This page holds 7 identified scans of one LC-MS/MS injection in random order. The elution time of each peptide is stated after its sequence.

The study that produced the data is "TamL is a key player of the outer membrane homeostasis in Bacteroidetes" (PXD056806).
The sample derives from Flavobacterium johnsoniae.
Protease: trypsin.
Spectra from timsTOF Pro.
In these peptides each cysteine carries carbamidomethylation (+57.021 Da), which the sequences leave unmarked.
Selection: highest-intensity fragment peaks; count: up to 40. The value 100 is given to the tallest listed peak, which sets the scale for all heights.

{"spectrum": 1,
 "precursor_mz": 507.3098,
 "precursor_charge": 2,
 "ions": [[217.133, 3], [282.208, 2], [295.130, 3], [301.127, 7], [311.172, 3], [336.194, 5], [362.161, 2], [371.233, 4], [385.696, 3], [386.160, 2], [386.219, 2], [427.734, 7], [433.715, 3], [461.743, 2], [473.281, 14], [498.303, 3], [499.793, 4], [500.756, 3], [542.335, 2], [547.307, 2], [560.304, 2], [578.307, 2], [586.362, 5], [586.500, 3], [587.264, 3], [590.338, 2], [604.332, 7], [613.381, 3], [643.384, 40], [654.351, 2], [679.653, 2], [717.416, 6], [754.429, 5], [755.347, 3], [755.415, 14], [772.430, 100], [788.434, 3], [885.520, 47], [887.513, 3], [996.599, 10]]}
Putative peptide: KIEGIANIR
Match confidence: 0.99
Matched peaks: y7 = 772.430 | y8 = 885.520 | y6 = 643.384 | y7-NH3 = 755.415 | y4 = 473.281 | y5 = 586.362 | y7-H2O = 754.429 | b3 = 371.233 | precursor-H2O(2+) = 498.303
Retention time: 28.4 min

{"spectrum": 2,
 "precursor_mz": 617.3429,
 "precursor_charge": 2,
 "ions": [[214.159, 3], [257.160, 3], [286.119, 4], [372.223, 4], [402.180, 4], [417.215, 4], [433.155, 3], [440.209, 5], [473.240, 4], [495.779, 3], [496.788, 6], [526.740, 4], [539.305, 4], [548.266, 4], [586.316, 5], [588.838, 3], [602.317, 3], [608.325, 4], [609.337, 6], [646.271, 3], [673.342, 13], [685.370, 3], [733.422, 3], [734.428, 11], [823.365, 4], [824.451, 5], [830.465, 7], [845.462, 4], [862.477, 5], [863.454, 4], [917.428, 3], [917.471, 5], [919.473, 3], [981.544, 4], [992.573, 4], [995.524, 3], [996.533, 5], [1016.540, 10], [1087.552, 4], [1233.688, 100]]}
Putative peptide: GVSKETAMLVAK
Match confidence: 0.90
Matched peaks: precursor = 1233.688 | b7 = 673.342 | b10 = 1016.540 | y8 = 862.477 | b9 = 917.471 | b4 = 372.223 | y10(2+) = 539.305 | b6 = 602.317 | y7 = 733.422 | y9(2+) = 495.779 | y11(2+) = 588.838
Retention time: 27.6 min

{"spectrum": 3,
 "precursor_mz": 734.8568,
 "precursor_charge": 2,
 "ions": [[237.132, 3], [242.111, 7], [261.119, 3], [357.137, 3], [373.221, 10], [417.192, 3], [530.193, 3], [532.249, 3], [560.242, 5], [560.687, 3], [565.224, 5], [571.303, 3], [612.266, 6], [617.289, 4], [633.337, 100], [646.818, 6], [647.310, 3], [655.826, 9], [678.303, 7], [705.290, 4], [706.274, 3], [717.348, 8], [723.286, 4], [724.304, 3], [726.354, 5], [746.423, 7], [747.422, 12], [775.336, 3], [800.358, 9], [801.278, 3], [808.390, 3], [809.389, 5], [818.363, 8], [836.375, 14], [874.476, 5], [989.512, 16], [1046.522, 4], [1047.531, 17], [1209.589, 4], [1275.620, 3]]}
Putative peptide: GTTYGDQIPYTPR
Match confidence: 0.99
Matched peaks: y5 = 633.337 | y8 = 989.512 | b8 = 836.375 | y3 = 373.221 | y11(2+) = 655.826 | b8-H2O = 818.363 | y6 = 746.423 | b3-H2O = 242.111 | y11-H2O(2+) = 646.818 | y7 = 874.476 | precursor-NH3(2+) = 726.354 | b7 = 723.286 | b7-H2O = 705.290 | y9 = 1046.522 | y10 = 1209.589 | y11-NH3(2+) = 647.310 | a8 = 808.390 | b7-NH3 = 706.274
Retention time: 43.5 min

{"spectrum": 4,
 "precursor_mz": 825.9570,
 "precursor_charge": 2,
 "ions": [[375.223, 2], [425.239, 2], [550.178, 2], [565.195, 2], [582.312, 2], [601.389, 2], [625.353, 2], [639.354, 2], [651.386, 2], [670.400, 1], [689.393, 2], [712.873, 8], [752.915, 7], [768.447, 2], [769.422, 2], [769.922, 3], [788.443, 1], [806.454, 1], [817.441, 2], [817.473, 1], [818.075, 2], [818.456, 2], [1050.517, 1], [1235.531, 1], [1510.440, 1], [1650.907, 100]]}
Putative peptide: IIEQGKHEDLIVEK
Match confidence: 0.99
Matched peaks: precursor = 1650.907 | y12(2+) = 712.873 | b13(2+) = 752.915 | b10(2+) = 582.312 | y5 = 601.389 | y11-H2O(2+) = 639.354 | precursor-NH3(2+) = 817.441 | b6-H2O = 651.386 | y3 = 375.223 | y13(2+) = 769.422 | b7 = 806.454 | b9 = 1050.517 | b7-H2O = 788.443
Retention time: 26.4 min

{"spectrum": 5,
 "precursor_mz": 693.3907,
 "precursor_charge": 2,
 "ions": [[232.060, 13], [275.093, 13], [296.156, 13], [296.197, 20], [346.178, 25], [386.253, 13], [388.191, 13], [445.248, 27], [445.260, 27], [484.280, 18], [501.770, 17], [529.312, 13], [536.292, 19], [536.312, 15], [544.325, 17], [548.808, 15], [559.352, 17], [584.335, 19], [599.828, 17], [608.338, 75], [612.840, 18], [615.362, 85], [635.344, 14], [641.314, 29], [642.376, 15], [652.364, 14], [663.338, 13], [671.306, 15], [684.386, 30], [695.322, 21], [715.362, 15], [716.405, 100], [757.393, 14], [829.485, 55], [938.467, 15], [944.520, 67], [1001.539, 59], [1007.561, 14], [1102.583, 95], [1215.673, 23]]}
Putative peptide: VALTGDLTGIVNGR
Match confidence: 0.99
Matched peaks: y7 = 716.405 | y11 = 1102.583 | y6 = 615.362 | y12(2+) = 608.338 | y9 = 944.520 | y10 = 1001.539 | y8 = 829.485 | precursor-H2O(2+) = 684.386 | y4 = 445.248 | y3 = 346.178 | y12 = 1215.673 | y12-NH3(2+) = 599.828 | b7-H2O = 652.364 | y13-NH3(2+) = 635.344
Retention time: 67.6 min

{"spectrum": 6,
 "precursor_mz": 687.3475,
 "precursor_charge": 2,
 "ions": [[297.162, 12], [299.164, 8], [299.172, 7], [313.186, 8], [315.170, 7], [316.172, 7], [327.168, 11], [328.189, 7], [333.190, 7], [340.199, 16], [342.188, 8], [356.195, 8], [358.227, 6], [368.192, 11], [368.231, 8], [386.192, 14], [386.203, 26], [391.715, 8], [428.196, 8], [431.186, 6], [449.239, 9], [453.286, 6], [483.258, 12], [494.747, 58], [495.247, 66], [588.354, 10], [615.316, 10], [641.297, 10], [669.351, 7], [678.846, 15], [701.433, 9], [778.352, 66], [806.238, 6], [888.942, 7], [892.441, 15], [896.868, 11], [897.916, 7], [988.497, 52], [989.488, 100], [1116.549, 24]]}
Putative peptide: SGLGAPLGCLDSAR
Match confidence: 0.99
Matched peaks: y9(2+) iso1 = 495.247 | y7 = 778.352 | y9(2+) = 494.747 | y9 = 988.497 | b5 = 386.203 | y11 = 1116.549 | b6 = 483.258 | b4-H2O = 297.162 | b5-H2O = 368.192 | y12(2+) = 615.316 | internal PLGC = 428.196 | y3 = 333.190 | b4 = 315.170 | internal GLGA = 299.172 | y4-NH3 = 431.186
Retention time: 58.6 min

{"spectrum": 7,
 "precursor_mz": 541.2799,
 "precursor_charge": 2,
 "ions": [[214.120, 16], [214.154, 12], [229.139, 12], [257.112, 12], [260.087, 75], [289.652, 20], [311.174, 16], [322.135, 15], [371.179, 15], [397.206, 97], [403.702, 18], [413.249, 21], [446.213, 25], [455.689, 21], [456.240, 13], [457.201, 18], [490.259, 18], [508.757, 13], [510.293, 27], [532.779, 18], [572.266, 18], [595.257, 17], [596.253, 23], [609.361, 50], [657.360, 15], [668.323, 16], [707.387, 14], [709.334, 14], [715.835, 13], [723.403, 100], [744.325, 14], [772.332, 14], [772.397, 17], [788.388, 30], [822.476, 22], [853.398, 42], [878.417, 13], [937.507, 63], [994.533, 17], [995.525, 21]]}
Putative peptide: SGDVNVLSYK
Match confidence: 0.99
Matched peaks: y6 = 723.403 | y3 = 397.206 | b3 = 260.087 | y8 = 937.507 | y5 = 609.361 | y4 = 510.293 | y7 = 822.476 | b6 = 572.266 | b8 = 772.397 | y9 = 994.533 | internal VN = 214.120 | b7-NH3 = 668.323
Retention time: 38.5 min